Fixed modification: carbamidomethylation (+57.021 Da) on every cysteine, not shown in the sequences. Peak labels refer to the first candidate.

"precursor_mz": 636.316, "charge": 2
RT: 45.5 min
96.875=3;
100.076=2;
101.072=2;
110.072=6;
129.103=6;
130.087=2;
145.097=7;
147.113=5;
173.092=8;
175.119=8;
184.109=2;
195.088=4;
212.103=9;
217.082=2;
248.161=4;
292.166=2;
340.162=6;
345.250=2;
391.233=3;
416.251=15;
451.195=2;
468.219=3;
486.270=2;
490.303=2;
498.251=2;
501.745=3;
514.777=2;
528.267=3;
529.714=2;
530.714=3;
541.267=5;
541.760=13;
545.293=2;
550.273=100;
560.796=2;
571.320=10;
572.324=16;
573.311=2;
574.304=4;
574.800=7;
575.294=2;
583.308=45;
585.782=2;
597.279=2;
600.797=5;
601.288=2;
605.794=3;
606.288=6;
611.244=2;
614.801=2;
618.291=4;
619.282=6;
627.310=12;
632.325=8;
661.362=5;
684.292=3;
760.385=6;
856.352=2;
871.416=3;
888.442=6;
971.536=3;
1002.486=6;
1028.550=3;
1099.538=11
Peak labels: 101.072 -> Q immonium, 129.103 -> y1-H2O+, 130.087 -> y1-NH3+, 145.097 -> a2+, 147.113 -> y1+, 173.092 -> b2+, 184.109 -> int(PN-CO), 212.103 -> int(PN), 217.082 -> int(SE), 248.161 -> y2+, 340.162 -> int(PNQ), 416.251 -> y4+, 468.219 -> int(PNQQ), 501.745 -> y9++, 528.267 -> y5-NH3+, 541.267 -> y10-H2O++, 541.760 -> y10-NH3++, 545.293 -> y5+, 550.273 -> y10++, 600.797 -> y11++, 627.310 -> precursor-H2O++, 632.325 -> y6+, 684.292 -> int(PNQQSE), 760.385 -> y7+, 871.416 -> y8-NH3+, 888.442 -> y8+, 1002.486 -> y9+, 1099.538 -> y10+
Rank 1: ATPNQQSEPATK - confident, 99%
PTMs: none | Molecular formula: C52H86N16O21 | Calculated monoisotopic mass: 1270.6153 Da | Cleavages seen: 10 of 11 | Termini: one end was not made by the enzyme | Residues the ladder does not order: P9-A10

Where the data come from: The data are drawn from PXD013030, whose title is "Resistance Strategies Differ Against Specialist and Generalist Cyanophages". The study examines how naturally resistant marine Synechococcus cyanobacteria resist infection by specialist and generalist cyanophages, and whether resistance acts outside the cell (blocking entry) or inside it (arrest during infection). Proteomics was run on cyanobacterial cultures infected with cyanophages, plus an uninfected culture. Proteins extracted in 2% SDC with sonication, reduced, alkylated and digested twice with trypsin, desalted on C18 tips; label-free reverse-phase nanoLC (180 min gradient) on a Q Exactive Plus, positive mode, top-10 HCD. Sample conditions: organism: Synechococcus; treatment: cyanophage infection. Protease for the digest: trypsin. Peptide fragmentation: HCD.